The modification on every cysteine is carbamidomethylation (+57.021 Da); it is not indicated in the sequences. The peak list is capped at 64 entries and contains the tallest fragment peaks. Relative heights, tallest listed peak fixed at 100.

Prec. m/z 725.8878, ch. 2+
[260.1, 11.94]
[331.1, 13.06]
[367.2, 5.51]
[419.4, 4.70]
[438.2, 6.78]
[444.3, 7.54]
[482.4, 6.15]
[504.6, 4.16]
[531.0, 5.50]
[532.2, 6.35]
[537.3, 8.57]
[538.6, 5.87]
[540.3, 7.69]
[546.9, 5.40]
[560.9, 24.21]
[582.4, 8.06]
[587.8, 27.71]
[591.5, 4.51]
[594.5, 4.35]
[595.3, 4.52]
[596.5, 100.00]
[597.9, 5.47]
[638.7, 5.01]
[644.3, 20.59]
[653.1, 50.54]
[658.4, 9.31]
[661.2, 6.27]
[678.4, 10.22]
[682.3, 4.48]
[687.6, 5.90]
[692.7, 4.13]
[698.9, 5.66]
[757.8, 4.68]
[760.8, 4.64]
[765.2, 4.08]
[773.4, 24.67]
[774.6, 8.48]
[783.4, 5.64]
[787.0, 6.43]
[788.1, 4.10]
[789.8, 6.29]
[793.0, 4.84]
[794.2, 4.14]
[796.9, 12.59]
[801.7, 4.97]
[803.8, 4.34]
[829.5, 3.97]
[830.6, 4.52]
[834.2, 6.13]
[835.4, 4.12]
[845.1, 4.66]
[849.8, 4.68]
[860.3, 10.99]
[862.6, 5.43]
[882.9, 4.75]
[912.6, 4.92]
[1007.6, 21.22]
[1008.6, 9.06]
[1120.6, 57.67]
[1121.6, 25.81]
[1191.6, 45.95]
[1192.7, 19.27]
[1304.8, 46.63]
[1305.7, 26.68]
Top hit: DPIRYQSFIALQ
Estimated confidence: 99%
Modifications: none
Elemental formula: C67H103N17O19
Monoisotopic mass: 1449.7616 Da
Precursor error: -0.4 ppm
Intensity explained: 64%
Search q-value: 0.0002
From protein: Phenylalanine--tRNA ligase beta subunit (frs1, O42849)
Location: 119-130
Organism: Schizosaccharomyces pombe
Order not shown by the fragments: D1-R4, Y5-Q6
Peak annotations: 596.5 [b10 2+] | 1120.6 [b9] | 653.1 [b11 2+] | 1304.8 [b11] | 1191.6 [b10] | 1305.7 [b11 isotope] | 1121.6 [b9 isotope] | 773.4 [b6] | 560.9 [b9 2+] | 1007.6 [b8] | 1192.7 [b10 isotope] | 331.1 [y3] | 260.1 [y2] | 860.3 [b7] | 678.4 [y6] | 1008.6 [b8 isotope] | 774.6 [b6 isotope] | 444.3 [y4] | 482.4 [b4]

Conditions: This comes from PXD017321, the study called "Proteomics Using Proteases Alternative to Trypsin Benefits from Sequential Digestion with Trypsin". Species of origin: Schizosaccharomyces pombe OY26. Sample conditions: strain: oy26; material: whole cell lysate; extract: in-gel digest with AspN. The proteins were cleaved with Asp-N. Instrument: LTQ Orbitrap Elite; fragmentation: CID. The fragment scans are low resolution (about ±0.5 m/z).